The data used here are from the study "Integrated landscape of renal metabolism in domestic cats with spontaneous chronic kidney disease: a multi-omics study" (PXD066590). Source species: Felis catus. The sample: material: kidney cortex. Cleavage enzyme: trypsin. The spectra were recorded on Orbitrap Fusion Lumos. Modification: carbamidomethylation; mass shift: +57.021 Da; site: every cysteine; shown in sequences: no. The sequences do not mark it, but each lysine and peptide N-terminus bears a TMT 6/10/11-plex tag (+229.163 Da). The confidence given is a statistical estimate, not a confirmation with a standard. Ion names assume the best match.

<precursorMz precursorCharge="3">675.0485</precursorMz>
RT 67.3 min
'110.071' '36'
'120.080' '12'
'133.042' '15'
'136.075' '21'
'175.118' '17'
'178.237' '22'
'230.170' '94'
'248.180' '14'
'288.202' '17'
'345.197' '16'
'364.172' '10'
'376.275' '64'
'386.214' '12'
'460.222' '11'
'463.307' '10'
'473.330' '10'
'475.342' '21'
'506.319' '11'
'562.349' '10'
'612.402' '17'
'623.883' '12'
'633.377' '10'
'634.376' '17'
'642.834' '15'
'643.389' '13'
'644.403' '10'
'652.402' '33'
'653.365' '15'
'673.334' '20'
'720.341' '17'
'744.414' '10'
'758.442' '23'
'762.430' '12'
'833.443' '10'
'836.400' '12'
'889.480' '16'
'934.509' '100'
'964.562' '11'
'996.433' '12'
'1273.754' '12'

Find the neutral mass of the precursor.
2022.124 Da = 3 × (m/z − 1.00728).

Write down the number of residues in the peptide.
12 residues.

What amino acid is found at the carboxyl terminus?
Residue: lysine (K).

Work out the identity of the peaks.
376.275 y1 +K, 633.377 y4 +AGE, 652.402 y8²⁺, 758.442 y10²⁺ +PD, 345.197 b1 +D, 720.341 b4 +YPD, 744.414 y5-H2O, 136.075 immonium Y, 230.170 tag ion

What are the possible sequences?
DYPDLAKEAGEK - secure